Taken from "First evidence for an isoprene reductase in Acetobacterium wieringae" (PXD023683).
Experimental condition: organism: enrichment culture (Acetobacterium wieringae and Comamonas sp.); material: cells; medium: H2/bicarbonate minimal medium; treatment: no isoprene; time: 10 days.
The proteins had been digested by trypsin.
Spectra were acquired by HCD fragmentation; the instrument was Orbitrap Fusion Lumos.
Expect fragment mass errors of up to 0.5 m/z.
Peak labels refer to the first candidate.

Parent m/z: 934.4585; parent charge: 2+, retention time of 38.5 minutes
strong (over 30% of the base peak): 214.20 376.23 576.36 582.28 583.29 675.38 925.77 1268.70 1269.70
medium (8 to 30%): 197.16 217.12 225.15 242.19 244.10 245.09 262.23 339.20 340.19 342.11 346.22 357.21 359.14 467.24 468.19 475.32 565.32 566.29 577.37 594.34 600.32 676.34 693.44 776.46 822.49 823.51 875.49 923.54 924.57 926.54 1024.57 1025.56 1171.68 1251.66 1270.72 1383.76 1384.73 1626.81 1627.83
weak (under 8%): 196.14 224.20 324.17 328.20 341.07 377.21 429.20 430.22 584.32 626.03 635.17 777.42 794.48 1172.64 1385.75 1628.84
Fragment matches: [(262.23, "y2 +DK"), (376.23, "y3 +N"), (475.32, "y4 +V"), (576.36, "y5 +T"), (675.38, "y6 +V"), (822.49, "y7 +F"), (923.54, "y8 +T"), (1024.57, "y9 +T"), (1171.68, "y10 +F"), (1268.70, "y11 +P"), (635.17, "y11++"), (1383.76, "y12 +D"), (1626.81, "y14 +DQ"), (242.19, "b2 +QL"), (357.21, "b3 +D"), (600.32, "b5 +QD"), (244.10, "y2-H2O"), (359.14, "y3-NH3"), (1251.66, "y11-NH3"), (626.03, "y11-H2O++"), (224.20, "b2-H2O"), (225.15, "b2-NH3"), (339.20, "b3-H2O"), (340.19, "b3-NH3"), (467.24, "b4-H2O"), (468.19, "b4-NH3"), (582.28, "b5-H2O"), (214.20, "a2"), (925.77, "precursor-H2O++"), (377.21, "y3 isotope"), (577.37, "y5 isotope"), (676.34, "y6 isotope"), (823.51, "y7 isotope"), (924.57, "y8 isotope"), (1025.56, "y9 isotope"), (1172.64, "y10 isotope"), (1269.70, "y11 isotope"), (1384.73, "y12 isotope"), (1627.83, "y14 isotope")]
Leading candidate: QLDQDPFTTFVTVNDK (0.99)
Molecular formula: C83H126N20O29 | Theoretical neutral mass: 1866.9000 Da | Explained intensity: 77% | Backbone bonds with an ion: 13 of 15 | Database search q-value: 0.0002 | Order taken from the database: Q1-L2, D15-K16